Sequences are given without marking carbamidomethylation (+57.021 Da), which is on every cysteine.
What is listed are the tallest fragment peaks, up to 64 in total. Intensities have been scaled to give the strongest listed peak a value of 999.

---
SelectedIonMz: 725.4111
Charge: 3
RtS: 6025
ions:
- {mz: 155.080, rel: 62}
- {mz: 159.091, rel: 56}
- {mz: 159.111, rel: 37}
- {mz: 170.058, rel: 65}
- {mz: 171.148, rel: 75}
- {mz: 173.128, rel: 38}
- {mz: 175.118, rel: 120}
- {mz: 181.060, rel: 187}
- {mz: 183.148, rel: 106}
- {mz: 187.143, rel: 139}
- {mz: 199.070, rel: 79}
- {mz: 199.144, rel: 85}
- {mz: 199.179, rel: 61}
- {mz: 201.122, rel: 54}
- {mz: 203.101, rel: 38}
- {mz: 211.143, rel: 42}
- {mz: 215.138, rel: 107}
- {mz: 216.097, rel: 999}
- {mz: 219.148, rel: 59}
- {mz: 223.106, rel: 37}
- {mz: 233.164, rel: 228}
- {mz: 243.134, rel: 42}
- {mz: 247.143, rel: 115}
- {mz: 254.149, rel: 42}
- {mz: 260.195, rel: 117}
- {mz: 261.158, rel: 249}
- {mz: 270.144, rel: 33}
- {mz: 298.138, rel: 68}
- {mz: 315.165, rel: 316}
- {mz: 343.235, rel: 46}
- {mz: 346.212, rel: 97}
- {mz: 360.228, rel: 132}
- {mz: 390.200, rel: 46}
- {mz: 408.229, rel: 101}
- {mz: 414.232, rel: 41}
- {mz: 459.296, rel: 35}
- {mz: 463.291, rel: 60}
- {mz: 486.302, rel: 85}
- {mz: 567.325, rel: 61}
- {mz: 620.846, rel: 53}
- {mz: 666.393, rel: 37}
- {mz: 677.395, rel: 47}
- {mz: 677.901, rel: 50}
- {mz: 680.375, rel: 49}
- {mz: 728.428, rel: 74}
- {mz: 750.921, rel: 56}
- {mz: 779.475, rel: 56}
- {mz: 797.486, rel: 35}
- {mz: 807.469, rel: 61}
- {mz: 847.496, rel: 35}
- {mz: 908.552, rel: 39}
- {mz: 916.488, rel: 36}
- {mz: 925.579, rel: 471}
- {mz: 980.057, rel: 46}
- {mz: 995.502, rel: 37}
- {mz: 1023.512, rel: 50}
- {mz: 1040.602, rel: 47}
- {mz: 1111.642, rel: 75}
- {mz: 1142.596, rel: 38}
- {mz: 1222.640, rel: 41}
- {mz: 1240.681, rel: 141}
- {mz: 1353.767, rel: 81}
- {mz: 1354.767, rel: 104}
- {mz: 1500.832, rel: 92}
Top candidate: SQVVFLFIEADPARLEVLK (high)
Chemical formula: C102H164N24O28 | Error: -1.5 ppm | Bond coverage: 11 of 18 | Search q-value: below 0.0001 | From protein: Three-Cys-motif partner protein TcmP (NITMOv2_3048, A0A0K2GFT0) | Location: 75-93 | Protein's organism: Nitrospira moscoviensis | Precursor neutral mass: 2173.211 Da | Order taken from the database: S1-Q2, P12-V17, L18-K19
Assignments:
171.148 internal VV-CO
199.070 b2-NH3
199.144 internal VV
215.138 internal IE-CO
216.097 b2
219.148 internal VF-CO
233.164 internal FL-CO
243.134 internal IE
247.143 internal VF
260.195 y2
261.158 internal FL
298.138 b3-NH3
315.165 b3
346.212 internal VVF
360.228 internal VFL
390.200 internal FIE
408.229 internal FLF
414.232 b4
459.296 internal VVFL
463.291 y8^2
567.325 internal PARLE
620.846 y11^2
666.393 internal PARLEV
677.395 y12^2
677.901 y12^2+i
750.921 y13^2
807.469 y14^2
908.552 y8-NH3
925.579 y8
980.057 y17^2
1040.602 y9
1111.642 y10
1240.681 y11
1353.767 y12
1354.767 y12+i
1500.832 y13

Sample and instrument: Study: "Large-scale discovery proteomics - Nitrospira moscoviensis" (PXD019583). Sample from Nitrospira moscoviensis. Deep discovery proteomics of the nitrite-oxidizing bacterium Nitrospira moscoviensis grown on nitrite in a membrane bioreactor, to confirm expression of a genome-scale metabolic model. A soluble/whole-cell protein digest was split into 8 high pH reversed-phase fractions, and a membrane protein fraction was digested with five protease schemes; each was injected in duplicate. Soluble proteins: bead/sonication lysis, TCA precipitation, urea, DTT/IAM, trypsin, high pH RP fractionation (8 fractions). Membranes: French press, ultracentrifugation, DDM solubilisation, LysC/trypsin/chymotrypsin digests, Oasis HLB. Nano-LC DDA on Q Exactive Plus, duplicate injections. Sample conditions: run type: fraction series; strain: M-1; genome: NZ_CP011801.1; material: cells; medium: NOB mineral salts medium with nitrite; setting: membrane bioreactor, steady state; extract: soluble protein fraction, high pH reversed-phase fractionated; fraction: high pH fraction 8. Proteins were proteolysed with trypsin.